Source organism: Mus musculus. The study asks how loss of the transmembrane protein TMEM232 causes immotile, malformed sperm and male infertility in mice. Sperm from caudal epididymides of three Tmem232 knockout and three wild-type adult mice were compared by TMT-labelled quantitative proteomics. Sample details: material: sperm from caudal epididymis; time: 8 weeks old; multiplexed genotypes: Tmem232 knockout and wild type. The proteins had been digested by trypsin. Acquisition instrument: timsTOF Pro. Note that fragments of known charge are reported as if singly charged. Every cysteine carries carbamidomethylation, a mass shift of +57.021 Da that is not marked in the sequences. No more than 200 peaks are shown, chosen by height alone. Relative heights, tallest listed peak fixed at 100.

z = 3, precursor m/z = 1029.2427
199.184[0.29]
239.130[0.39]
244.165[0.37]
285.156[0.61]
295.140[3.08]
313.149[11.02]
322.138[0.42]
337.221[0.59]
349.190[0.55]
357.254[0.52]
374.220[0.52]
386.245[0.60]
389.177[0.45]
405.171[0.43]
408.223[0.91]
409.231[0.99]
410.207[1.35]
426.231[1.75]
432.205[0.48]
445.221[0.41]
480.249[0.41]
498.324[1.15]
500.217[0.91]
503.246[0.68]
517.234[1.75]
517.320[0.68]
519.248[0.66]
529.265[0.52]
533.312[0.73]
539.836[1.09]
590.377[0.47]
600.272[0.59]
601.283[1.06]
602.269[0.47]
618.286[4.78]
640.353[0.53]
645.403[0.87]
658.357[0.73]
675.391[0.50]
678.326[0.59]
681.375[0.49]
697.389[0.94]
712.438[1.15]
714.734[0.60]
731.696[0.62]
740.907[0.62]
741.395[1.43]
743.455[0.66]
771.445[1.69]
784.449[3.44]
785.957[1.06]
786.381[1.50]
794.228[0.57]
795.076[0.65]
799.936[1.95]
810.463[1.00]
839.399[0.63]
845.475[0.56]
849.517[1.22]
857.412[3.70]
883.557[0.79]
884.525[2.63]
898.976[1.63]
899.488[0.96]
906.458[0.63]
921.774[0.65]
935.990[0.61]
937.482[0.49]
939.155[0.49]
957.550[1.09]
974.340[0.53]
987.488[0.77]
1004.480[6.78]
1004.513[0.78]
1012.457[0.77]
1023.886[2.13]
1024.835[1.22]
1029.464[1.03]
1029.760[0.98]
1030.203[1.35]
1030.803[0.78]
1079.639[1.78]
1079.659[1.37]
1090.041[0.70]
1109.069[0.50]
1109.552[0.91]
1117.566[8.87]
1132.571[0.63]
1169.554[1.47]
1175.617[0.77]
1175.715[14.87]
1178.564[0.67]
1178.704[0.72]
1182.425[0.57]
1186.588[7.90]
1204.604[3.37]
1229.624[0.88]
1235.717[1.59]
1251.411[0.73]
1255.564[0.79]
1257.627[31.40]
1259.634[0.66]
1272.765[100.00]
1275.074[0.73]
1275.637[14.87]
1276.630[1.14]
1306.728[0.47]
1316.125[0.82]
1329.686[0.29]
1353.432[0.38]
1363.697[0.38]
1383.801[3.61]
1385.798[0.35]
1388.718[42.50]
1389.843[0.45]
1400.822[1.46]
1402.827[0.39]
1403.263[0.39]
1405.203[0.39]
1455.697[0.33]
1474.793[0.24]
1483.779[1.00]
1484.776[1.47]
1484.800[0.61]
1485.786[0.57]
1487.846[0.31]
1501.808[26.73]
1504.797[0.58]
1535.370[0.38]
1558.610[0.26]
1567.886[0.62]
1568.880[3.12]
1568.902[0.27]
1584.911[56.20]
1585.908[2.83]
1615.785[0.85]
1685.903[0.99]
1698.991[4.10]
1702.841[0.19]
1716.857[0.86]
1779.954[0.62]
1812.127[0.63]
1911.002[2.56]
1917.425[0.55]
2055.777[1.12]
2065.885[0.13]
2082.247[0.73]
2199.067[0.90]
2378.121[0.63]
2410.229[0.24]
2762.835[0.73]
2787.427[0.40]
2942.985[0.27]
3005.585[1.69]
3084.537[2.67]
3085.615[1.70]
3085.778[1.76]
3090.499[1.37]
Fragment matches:
y13: 1272.765
y16: 1584.911
b14: 1388.718
b13-18: 1257.627
b15: 1501.808
y12: 1175.715
b13: 1275.637
int PSQ: 313.149
b11: 1117.566
b12-18: 1186.588
b10: 1004.480
b6: 618.286
b9: 857.412
y14-17: 1383.801
y16-17^2: 784.449
b12: 1204.604
int PSQ-18: 295.140
y16 isotope: 1585.908
b19: 1911.002
b5: 517.234
int LPSQ: 426.231
b8: 786.381
b15-17: 1484.776
y14: 1400.822
int PSQP: 410.207
y17^2: 849.517
y7: 712.438
b13 isotope: 1276.630
y11^2: 539.836
b15-18: 1483.779
b17: 1685.903
b5-17: 500.217
y21: 2082.247
b9-18: 839.399
y16-17: 1567.886
int AVN: 285.156
b6-18: 600.272
b15-17 isotope: 1485.786
y3: 357.254
b4: 389.177
y2: 244.165
y15: 1487.846
y16-17 isotope: 1568.902
Peptide: FGPSQTPAAFLSALLPSQPPPVAVNALGLPK
Certainty: 0.99
Formula: C145H229N35O39
Calculated mass: 3084.7012 Da
Share of listed intensity explained: 79%
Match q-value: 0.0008
Protein match: Palladin (Palld, Q9ET54)
Position in protein: 852-882
Precursor neutral mass: 3084.706 Da